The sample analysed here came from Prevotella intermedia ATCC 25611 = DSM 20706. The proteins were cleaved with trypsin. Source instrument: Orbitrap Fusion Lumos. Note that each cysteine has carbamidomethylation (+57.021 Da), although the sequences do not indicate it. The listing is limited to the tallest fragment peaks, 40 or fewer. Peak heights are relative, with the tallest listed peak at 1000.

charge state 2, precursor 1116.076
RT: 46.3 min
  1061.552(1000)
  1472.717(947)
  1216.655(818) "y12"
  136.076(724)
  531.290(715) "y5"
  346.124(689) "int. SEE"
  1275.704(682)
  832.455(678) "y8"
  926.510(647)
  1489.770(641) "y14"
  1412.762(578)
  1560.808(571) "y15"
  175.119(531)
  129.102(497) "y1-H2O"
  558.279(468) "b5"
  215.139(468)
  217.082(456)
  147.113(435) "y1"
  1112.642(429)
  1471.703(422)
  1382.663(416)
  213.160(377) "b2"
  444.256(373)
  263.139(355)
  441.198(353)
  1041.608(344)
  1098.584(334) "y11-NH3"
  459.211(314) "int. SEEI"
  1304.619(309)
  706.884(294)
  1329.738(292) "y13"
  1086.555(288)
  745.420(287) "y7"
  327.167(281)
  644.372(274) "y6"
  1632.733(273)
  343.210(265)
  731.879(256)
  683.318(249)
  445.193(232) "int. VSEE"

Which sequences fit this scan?
LVSEEIACLTPSVSTIGNNVK (confidence 90%)

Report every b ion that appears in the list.
b2 and b5.